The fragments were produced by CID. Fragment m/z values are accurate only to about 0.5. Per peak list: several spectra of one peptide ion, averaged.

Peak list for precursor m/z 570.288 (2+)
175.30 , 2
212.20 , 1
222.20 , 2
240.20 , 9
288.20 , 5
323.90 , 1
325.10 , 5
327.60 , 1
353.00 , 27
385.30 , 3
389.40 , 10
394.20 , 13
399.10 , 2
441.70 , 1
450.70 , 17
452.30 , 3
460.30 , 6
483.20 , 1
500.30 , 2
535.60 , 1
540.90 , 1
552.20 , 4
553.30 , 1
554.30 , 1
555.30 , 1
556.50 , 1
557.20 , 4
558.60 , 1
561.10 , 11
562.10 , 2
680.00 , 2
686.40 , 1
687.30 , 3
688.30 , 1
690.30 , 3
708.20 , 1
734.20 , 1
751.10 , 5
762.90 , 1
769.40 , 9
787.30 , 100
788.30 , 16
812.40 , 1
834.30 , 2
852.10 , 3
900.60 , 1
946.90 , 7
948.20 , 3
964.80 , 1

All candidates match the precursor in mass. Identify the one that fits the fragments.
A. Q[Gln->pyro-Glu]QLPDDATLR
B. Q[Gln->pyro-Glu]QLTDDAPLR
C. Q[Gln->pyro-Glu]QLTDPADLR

Answer: A

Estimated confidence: 0.99
Annotated peaks:
222.20 b2-18
240.20 b2
288.20 y2
325.10 a3
353.00 b3
385.30 y7-18^2+
389.40 y3
394.20 y7^2+
450.70 y8^2+
460.30 y4
557.20 y5-18
561.10 precursor-18^2+
690.30 y6
751.10 b7
769.40 y7-18
787.30 y7
788.30 y7 M+1
852.10 b8
948.20 b9-17